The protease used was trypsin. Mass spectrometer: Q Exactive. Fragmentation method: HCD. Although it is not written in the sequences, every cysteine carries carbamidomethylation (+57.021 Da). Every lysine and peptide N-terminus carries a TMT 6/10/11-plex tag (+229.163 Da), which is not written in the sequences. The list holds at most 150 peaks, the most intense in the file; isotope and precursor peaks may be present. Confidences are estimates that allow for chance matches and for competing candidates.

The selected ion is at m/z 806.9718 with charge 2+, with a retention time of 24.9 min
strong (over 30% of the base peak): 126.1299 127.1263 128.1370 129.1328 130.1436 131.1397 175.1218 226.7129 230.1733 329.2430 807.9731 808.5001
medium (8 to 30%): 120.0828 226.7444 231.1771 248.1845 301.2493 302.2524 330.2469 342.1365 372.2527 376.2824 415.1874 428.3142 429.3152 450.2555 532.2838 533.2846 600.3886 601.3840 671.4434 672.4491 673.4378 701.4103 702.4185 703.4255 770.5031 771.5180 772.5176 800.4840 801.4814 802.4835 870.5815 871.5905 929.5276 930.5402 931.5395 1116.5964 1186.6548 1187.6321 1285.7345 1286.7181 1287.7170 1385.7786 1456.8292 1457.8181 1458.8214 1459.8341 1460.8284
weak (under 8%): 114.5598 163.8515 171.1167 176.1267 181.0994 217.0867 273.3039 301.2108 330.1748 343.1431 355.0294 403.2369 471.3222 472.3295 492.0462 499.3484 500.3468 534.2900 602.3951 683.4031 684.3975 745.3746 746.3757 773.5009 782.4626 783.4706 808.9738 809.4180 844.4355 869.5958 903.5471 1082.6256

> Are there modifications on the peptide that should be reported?
No modification to report.

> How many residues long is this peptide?
Number of residues: 13.

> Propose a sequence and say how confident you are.
VVATAVVPDEVER
Confidence: very high

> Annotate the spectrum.
175.1218 (y1) | 403.2369 (y3) | 532.2838 (y4) | 329.2430 (b1) | 428.3142 (b2) | 499.3484 (b3) | 600.3886 (b4) | 671.4434 (b5) | 770.5031 (b6) | 869.5958 (b7) | 301.2493 (a1) | 342.1365 (int PDE) | 230.1733 (whole tag) | 126.1299 (tag reporter) | 127.1263 (tag reporter) | 128.1370 (tag reporter) | 129.1328 (tag reporter) | 130.1436 (tag reporter) | 131.1397 (tag reporter) | 176.1267 (y1 13C) | 231.1771 (whole tag 13C) | 302.2524 (a1 13C) | 330.2469 (b1 13C) | 343.1431 (int PDE 13C) | 429.3152 (b2 13C)

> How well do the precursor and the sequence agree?
The computed m/z is 806.9590; the error is therefore +15.8 ppm.

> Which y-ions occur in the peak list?
y1, y3 and y4.

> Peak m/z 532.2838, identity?
The signal at m/z 532.2838 corresponds to y4, namely the last 4 residues (EVER), charge 1+.

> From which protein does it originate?
Molybdopterin biosynthesis protein CNX1 (CNX1, Q39054), residues 507 to 519 (shared; other genes: 2).